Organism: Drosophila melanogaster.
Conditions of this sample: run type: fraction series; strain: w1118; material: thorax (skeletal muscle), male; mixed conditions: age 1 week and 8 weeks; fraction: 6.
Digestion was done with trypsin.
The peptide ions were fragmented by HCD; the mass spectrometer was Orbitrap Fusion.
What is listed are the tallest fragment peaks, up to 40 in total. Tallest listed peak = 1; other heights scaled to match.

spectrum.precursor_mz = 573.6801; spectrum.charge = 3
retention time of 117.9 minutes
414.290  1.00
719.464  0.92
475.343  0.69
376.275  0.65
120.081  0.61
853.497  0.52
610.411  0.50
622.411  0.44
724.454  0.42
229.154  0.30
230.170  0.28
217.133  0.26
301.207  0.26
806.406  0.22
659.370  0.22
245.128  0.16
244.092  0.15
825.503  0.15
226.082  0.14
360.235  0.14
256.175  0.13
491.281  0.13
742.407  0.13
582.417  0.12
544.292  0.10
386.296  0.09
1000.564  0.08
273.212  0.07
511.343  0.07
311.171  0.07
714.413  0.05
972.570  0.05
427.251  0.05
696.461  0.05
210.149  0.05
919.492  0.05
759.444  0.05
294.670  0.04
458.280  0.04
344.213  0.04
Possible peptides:
1. [TMT6plex]-ALPVNEFPFVK[TMT6plex] (prob. 99%)
Modified residues: a TMT 6/10/11-plex tag on the N-terminus and a TMT 6/10/11-plex tag on K11; Chemical formula: C78[13C]8H133N15[15N]2O19; Calculated monoisotopic mass: 1718.0173 Da; Error: +0.7 ppm; Taxon: Drosophila melanogaster
Peak annotations: 414.290 b(2), 719.464 y(4), 475.343 y(2), 376.275 y(1), 120.081 immonium F, 853.497 b(6), 610.411 b(4), 622.411 y(3), 724.454 b(5), 230.170 intact tag, 217.133 FP-CO internal, 301.207 b(1), 245.128 FP internal, 244.092 NE internal, 825.503 a(6), 226.082 NE-H2O internal, 360.235 y(4)++, 582.417 a(4), 386.296 a(2), 1000.564 b(7), 273.212 a(1), 511.343 b(3), 311.171 PVN internal, 972.570 a(7), 696.461 a(5)